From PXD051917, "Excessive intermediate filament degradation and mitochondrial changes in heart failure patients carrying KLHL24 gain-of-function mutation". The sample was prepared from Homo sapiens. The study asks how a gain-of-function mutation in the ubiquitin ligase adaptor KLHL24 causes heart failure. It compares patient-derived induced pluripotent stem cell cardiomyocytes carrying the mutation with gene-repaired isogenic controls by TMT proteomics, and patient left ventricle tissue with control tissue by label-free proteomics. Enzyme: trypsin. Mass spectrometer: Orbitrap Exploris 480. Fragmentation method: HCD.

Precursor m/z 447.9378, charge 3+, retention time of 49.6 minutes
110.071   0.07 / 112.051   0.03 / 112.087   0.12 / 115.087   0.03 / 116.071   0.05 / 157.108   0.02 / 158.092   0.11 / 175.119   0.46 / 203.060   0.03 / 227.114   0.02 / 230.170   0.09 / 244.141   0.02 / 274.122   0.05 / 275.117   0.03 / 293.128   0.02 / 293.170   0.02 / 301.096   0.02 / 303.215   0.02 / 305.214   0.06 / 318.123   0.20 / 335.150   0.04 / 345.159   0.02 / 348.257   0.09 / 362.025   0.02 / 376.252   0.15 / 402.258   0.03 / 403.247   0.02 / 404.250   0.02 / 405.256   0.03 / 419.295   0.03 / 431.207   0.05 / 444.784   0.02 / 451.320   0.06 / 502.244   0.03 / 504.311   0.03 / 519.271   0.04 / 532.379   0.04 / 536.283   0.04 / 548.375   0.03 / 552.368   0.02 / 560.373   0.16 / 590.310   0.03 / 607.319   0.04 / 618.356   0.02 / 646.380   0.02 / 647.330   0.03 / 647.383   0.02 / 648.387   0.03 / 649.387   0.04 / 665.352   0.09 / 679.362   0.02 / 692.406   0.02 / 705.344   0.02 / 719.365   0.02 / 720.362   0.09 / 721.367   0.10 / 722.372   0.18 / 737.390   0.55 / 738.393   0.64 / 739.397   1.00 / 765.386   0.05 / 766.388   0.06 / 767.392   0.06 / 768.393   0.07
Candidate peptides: {"[TMTpro]-AQNATTK[TMTpro]": 0.90}
Mods: a TMTpro tag on the N-terminus and a TMTpro tag on K7 | Theoretical neutral mass: 1340.7909 Da | Precursor mass error: +0.5 ppm | Backbone bonds with an ion: 5 of 6 | Taxon: Homo sapiens | Stretches of unproven order: A4-T5
Annotation: 451.320: y1 | 552.368: y2 | 376.252: b1 | 504.311: b2 | 618.356: b3 | 348.257: a1 | 305.214: cleaved tag